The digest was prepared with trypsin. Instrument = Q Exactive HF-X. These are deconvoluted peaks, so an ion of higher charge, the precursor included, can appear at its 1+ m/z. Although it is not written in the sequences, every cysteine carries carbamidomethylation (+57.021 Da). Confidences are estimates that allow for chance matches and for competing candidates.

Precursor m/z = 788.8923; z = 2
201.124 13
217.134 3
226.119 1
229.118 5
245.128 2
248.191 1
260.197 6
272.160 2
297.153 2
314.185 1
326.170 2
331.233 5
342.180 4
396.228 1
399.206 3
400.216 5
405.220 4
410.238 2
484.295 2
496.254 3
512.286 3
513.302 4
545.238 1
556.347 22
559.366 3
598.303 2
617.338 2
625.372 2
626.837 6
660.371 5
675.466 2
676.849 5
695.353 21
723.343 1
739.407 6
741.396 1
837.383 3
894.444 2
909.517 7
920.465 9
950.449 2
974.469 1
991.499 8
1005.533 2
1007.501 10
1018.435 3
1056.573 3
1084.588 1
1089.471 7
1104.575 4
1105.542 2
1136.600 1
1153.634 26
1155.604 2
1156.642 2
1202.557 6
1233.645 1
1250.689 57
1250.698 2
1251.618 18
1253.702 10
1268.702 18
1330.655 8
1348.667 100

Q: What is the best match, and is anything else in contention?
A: DLPPFGINS[Phospho]PQALK
Estimated probability: 0.99

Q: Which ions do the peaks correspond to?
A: 1348.667 y12; 1250.689 y12-H3PO4; 1153.634 y11-H3PO4; 556.347 y5; 1251.618 y11; 201.124 a2; 1007.501 y9; 1330.655 y12-H2O; 909.517 y9-H3PO4; 260.197 y2; 739.407 y7-H3PO4; 229.118 b2; 331.233 y3; 342.180 internal-PPF; 405.220 b4-H2O; 512.286 internal-PPFGI; 1056.573 y10-H3PO4; 217.134 internal-PF-CO; 837.383 y7; 399.206 internal-PPFG; 326.170 b3; 625.372 y6-H3PO4; 297.153 internal-PQA; 410.238 internal-PQAL; 245.128 internal-PF; 226.119 internal-PQ; 723.343 y6

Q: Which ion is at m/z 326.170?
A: For m/z 326.170, the assignment is b3: the first 3 residues (DLP), charge 1+.

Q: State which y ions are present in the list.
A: y2, y3, y5, y6, y7, y9, y11 and y12.